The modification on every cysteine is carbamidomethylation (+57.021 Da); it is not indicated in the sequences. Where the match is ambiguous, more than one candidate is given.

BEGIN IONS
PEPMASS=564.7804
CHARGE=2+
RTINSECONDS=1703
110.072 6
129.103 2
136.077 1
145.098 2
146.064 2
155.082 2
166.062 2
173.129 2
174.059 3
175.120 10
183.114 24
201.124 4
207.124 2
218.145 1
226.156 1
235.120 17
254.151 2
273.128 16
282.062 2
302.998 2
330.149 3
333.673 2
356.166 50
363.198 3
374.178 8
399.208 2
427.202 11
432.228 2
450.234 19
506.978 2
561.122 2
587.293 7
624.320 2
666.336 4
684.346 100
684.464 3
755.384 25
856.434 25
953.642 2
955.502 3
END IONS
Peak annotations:
684.35: y6+
356.17: b3-H2O+
856.43: y8+
755.38: y7+
183.11: VT-H2O internal
450.23: y4+
235.12: PH internal
273.13: b2+
427.20: b8++
175.12: y1+
374.18: b3+
587.29: y5+
110.07: immonium H
201.12: VT internal
666.34: y6-H2O+
955.50: y9+
174.06: b1+
363.20: y3+
146.06: a1+
207.12: PH-CO internal
432.23: y4-H2O+
173.13: VT-CO internal
333.67: y6-H2O++
Potential peptides:
- (ac)-MVTAPHSSTR (confidence 99%)
Chemical formula: C46H77N15O16S; Monoisotopic mass: 1127.5393 Da; Explained intensity: 91%; Bond coverage: 9 of 9; Protein's organism: Homo sapiens; Order not fixed by the main ion series: none

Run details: Sample: Homo sapiens. The spectra were recorded with HCD fragmentation.